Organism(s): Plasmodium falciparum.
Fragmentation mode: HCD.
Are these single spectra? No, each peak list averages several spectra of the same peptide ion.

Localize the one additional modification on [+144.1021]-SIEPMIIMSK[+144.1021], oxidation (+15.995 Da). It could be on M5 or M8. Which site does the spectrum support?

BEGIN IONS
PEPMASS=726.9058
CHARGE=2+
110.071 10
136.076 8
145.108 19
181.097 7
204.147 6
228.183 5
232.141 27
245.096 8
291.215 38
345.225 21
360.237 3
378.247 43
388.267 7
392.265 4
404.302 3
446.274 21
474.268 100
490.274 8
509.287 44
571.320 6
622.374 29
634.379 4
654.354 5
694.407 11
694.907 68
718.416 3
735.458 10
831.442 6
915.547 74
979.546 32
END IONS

For y3 at 509.287, y4 at 622.374 and y5 at 735.458, M5 gives a match and placement on M8 gives none. M5 is the site: [+144.1021]-SIEPM[+15.9949]IIMSK[+144.1021].

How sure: firm
Fragment annotation: 291.215 y1 +K[+144.1021], 378.247 y2 +S, 509.287 y3 +M, 622.374 y4 +I, 735.458 y5 +I, 979.546 y7 +PM[+15.9949], 490.274 y7^2, 232.141 b1 +[+144.1021]-S, 345.225 b2 +I, 474.268 b3 +E, 571.320 b4 +P, 831.442 b6 +M[+15.9949]I, 360.237 y2-18, 915.547 y7-64, 654.354 b5-64, 204.147 a1, 446.274 a3, 694.907 parent-64^2, 245.096 internal-PM[+15.9949], 145.108 intact tag